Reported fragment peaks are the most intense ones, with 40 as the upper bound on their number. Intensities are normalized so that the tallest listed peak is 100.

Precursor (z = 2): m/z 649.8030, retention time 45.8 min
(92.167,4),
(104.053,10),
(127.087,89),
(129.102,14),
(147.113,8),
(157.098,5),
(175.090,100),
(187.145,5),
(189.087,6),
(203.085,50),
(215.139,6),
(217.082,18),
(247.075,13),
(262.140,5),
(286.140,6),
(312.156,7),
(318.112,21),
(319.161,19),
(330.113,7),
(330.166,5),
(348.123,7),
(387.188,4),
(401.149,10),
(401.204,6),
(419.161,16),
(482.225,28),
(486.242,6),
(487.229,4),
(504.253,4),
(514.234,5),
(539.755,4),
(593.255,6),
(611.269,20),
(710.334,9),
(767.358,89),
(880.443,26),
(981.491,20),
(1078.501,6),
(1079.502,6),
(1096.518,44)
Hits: {"AMDTLGVEYGDK": "99%"}
Modified residues: none; Mass error: +4.2 ppm; Matched intensity: 84%; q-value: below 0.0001; Protein: Guanine nucleotide-binding protein G(o) subunit alpha (Gnao1, P18872); Protein positions: 87-98; Order not fixed by the main ion series: A1-M2
Explained peaks:
ion	m/z
y1	147.11
y2	262.14
y3	319.16
y4	482.23
y5	611.27
y6	710.33
y7	767.36
y8	880.44
y9	981.49
y10	1096.52
b2	203.09
b3	318.11
b4	419.16
y1-H2O	129.10
y5-H2O	593.26
y10-H2O	1078.50
y10-H2O++	539.76
b4-H2O	401.15
b5-H2O	514.23
a2	175.09
int GV	157.10
int TL-CO	187.15
int DT-CO	189.09
int TL	215.14
int DT	217.08
int MD	247.08
int GVE	286.14
int DTL-H2O	312.16
int MDT-H2O	330.11
int DTL	330.17
int MDT	348.12
int DTLG	387.19
Imm-M	104.05
y10-H2O 13C	1079.50

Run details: Species sampled: Mus musculus. Recorded for this sample: material: brain tryptic digest; dose: 100 ng peptide injected. For digestion, trypsin was used. Recorded with HCD fragmentation (instrument: Q Exactive).